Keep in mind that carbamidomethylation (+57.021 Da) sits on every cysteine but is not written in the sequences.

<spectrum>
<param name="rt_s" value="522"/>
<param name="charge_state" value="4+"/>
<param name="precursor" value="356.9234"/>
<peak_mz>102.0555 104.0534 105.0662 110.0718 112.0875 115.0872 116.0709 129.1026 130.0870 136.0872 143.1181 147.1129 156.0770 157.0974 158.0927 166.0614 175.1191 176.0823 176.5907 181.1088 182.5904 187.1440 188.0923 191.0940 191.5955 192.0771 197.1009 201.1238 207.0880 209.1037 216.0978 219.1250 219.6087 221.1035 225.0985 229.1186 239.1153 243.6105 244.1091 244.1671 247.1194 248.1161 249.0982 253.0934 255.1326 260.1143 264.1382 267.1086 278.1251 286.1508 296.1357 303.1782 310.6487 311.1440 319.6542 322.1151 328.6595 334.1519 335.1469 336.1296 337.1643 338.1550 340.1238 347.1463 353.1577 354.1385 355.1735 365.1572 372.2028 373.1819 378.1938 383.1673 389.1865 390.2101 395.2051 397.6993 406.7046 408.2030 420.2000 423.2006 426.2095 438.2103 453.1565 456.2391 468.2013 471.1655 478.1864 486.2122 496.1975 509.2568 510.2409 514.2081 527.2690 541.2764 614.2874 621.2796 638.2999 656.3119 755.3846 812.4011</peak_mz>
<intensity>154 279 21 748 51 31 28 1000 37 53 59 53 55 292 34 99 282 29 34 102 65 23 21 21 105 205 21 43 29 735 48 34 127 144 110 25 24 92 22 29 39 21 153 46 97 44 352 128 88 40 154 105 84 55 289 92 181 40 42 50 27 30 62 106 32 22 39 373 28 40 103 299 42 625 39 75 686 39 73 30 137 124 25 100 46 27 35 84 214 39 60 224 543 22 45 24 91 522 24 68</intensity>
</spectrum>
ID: AHSSMVGVEHSQR
Certainty: 99%
Alternative assignments: n/a
Molecular formula: C57H93N21O20S
Precursor mass error: +1.3 ppm
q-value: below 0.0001
Residues the ladder does not order: A1-H2
Assigned peaks:
102.0555,immonium E
104.0534,immonium M
110.0718,immonium H
112.0875,immonium R-NH3
129.1026,internal VG-CO
157.0974,internal VG
158.0927,y1-NH3+
175.1191,y1+
181.1088,a2+
191.0940,b2-H2O+
201.1238,internal VE-CO
207.0880,internal HS-H2O
209.1037,b2+
216.0978,internal SQ
225.0985,internal HS
229.1186,internal VE
239.1153,internal EH-CO
249.0982,internal EH-H2O
255.1326,y4-H2O++
264.1382,y4++
267.1086,internal EH
278.1251,b3-H2O+
286.1508,y2-NH3+
296.1357,b3+
303.1782,y2+
319.6542,y5-H2O++
328.6595,y5++
335.1469,internal HSQ-H2O
336.1296,internal EHS-H2O
353.1577,internal HSQ
354.1385,internal EHS
355.1735,a4+
365.1572,b4-H2O+
372.2028,y3-H2O+
373.1819,y3-NH3+
378.1938,y6++
383.1673,b4+
390.2101,y3+
397.6993,y7-H2O++
406.7046,y7++
423.2006,internal GVEH
456.2391,y8++
486.2122,a5+
496.1975,b5-H2O+
509.2568,y4-H2O+
510.2409,y4-NH3+
514.2081,b5+
527.2690,y4+
638.2999,y5-H2O+
656.3119,y5+
755.3846,y6+
812.4011,y7+

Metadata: The protein sample was treated with trypsin for digestion. The spectra were recorded with HCD fragmentation.